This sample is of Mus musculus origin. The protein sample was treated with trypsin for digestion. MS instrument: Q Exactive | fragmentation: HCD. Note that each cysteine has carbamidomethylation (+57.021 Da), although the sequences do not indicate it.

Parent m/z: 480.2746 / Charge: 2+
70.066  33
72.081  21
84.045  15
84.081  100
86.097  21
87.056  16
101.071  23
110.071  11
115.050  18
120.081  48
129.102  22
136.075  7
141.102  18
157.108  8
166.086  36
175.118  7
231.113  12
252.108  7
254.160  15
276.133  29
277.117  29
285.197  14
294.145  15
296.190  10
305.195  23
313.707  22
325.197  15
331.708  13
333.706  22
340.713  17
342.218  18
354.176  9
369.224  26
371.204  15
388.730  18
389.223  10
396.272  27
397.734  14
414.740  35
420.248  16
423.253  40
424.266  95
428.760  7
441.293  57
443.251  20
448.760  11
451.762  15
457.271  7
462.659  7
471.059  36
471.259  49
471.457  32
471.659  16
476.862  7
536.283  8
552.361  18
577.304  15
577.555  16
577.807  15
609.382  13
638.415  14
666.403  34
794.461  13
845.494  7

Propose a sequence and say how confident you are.
1. RPAVK[+114.0429]QF, 98%

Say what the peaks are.
70.066 immonium P
72.081 immonium V
84.045 immonium Q-NH3
101.071 immonium Q
120.081 immonium F
166.086 y1
254.160 b2
276.133 y2-H2O
277.117 y2-NH3
294.145 y2
325.197 b3
333.706 b5^2
388.730 b6-H2O^2
389.223 b6-NH3^2
396.272 a4
397.734 b6^2
424.266 b4
536.283 y3
666.403 b5
794.461 b6